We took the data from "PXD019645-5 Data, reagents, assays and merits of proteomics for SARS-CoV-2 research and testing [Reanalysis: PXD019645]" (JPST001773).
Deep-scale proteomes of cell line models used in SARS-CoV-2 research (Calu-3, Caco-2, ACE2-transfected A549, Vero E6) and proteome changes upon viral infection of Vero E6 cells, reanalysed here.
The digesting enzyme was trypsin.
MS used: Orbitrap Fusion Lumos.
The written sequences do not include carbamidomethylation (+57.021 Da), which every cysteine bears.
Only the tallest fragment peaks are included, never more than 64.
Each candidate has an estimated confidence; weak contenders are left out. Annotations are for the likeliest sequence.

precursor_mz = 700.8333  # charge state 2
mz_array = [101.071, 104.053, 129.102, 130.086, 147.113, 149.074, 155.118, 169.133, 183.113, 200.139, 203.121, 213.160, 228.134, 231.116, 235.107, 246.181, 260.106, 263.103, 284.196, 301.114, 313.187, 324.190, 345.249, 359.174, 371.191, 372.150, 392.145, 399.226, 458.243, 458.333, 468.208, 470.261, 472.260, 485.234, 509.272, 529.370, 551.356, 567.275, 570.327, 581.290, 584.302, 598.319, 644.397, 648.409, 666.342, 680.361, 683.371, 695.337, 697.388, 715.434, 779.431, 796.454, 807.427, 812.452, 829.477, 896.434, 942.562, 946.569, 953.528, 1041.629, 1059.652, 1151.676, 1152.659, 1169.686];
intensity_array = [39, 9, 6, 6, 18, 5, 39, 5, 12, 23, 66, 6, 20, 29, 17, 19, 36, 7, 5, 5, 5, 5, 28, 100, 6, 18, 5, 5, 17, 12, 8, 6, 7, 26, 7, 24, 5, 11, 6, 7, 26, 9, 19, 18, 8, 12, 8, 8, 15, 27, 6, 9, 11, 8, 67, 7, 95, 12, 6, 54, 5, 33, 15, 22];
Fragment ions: 101.071 Imm-Q, 129.102 y1-H2O, 130.086 y1-NH3, 147.113 y1, 235.107 a2, 246.181 y2, 263.103 b2, 392.145 b3, 666.342 y5, 896.434 y7
Best match: DFELTEEQYVK
Reliability: fairly confident
Also possible: none
PTMs: none
Theoretical neutral mass: 1399.6507 Da
Intensity explained: 11%
Precursor neutral mass: 1399.652 Da
Residues the ladder does not order: D1-F2, T5-E6, E7-Y9